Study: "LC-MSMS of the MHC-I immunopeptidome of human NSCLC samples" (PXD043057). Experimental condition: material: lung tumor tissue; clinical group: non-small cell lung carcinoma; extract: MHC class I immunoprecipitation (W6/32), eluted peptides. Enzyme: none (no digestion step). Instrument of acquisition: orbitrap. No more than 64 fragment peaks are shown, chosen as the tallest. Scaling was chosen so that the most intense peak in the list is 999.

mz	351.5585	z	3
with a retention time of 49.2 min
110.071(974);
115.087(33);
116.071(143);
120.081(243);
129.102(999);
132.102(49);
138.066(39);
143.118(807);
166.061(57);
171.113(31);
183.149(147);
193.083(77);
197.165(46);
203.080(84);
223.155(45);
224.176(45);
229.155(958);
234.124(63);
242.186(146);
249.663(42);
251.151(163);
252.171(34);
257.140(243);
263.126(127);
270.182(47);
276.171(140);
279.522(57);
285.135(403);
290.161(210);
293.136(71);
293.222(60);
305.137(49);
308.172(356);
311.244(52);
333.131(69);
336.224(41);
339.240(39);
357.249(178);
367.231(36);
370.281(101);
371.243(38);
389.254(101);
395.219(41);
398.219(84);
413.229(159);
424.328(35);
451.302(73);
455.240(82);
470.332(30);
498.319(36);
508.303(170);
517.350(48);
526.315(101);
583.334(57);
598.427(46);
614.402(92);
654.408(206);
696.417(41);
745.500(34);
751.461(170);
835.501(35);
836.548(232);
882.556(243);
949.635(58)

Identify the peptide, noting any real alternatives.
GLHFKIKPI - 0.99

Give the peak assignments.
imm(H)	110.071
imm(F)	120.081
y1	132.102
a2	143.118
b2	171.113
int LH-28	223.155
y2	229.155
int KI	242.186
int LH	251.151
int HF-28	257.140
int FK	276.171
int HF	285.135
b3-18	290.161
b3	308.172
y3-18	339.240
y3	357.249
int KIK	370.281
int FKI	389.254
int LHF	398.219
int HFK	413.229
b4	455.240
y4	470.332
y8^2	498.319
int FKIK	517.350
int LHFK	526.315
b5	583.334
y5	598.427
b6	696.417
y6	745.500
y7	882.556

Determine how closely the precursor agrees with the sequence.
The calculated value is m/z 351.5587, and the resulting error is -0.5 ppm.

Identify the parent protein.
Protein mago nashi homolog 2 (MAGOHB, Q96A72), residues 140 to 148; number of other genes with the same peptide: 1.